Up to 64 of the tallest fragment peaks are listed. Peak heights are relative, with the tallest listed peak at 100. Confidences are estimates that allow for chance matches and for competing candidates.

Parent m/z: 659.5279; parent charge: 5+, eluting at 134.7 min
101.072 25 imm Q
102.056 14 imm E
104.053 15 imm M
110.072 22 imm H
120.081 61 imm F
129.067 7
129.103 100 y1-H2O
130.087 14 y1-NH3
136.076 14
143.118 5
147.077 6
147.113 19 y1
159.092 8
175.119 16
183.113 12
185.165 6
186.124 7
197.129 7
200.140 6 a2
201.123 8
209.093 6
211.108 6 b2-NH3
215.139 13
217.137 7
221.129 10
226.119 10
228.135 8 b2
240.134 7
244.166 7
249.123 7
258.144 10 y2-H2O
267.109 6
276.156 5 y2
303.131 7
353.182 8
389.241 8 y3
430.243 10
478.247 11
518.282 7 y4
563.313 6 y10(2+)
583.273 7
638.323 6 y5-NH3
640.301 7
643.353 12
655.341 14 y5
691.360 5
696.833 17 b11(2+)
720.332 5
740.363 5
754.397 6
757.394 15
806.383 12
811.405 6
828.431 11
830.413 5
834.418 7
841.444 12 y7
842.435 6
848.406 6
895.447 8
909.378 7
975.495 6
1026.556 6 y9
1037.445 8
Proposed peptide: LNKQFRTEMEDLMSSKDDVGKSVHELEK
Probability: 0.90
Modified residues: none | Theoretical neutral mass: 3292.6068 Da | Precursor mass error: -1.1 ppm | Matched intensity: 52% | Bond coverage: 10 of 27 | Protein match: Myosin-9 (MYH9, P35579) | Protein positions: 1498-1525 | Neutral mass: 3292.603 Da

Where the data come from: Species: Homo sapiens. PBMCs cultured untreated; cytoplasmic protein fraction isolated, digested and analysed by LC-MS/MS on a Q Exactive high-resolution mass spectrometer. Enzyme: trypsin. Fragmentation mode: HCD.